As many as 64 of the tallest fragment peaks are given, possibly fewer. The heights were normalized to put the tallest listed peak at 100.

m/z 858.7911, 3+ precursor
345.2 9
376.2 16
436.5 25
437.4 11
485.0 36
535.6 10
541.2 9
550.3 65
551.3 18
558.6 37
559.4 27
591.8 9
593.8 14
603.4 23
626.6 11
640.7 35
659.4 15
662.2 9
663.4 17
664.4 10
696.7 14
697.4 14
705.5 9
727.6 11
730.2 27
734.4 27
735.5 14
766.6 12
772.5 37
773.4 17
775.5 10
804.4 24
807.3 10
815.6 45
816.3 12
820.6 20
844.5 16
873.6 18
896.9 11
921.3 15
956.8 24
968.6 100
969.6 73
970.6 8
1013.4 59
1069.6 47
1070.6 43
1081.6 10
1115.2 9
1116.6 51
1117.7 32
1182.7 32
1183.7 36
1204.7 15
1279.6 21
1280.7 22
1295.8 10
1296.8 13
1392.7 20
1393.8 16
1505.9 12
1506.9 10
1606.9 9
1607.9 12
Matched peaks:
y4: 550.3
y5: 663.4
y6: 734.4
y7^2+: 436.5
y8: 968.6
y8^2+: 485.0
y9: 1069.6
y9^2+: 535.6
y10: 1182.7
y10^2+: 591.8
y11: 1295.8
y12^2+: 730.2
b4: 659.4
b5: 772.5
b6: 873.6
b8: 1116.6
b9: 1279.6
b10: 1392.7
b11: 1505.9
b12: 1606.9
b14^2+: 921.3
b15^2+: 956.8
b16^2+: 1013.4
y4 isotope: 551.3
y6 isotope: 735.5
b5 isotope: 773.4
y8 isotope: 969.6
b8 isotope: 1117.7
b10 isotope: 1393.8
b11 isotope: 1506.9
Call: [+229.1629]-QAETLTQDYIITPHALPMFR
Estimated probability: 0.99
Calculated monoisotopic mass: 2573.3515 Da
Bond coverage: 12 of 19
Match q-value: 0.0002
Protein: WD repeat-containing protein 70 (WDR70, Q9NW82)
Protein positions: 521-540
Protein's organism: Homo sapiens
Precursor neutral mass: 2573.351 Da
Residues whose order the peaks leave open: Q1-T4, Q7-D8, P17-R20

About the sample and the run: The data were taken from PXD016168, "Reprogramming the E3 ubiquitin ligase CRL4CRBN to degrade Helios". The sample was taken from Homo sapiens. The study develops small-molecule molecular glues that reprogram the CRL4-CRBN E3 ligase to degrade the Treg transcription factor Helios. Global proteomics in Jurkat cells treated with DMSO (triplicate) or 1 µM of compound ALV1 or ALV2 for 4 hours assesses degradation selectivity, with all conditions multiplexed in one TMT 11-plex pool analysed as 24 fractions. Recorded for this sample: run type: fraction series; strain: Jurkat; material: cells; health: T-cell acute lymphoblastic leukemia cell line; time: 4 hours; tmt channels: vehicle (DMSO) x3, ALV1 1 µM, ALV2 1 µM; fraction: 23. Digestion was done with trypsin. The fragmentation method was CID, and the measurements were made on Orbitrap Fusion Lumos. Expect fragment mass errors of up to 0.5 m/z.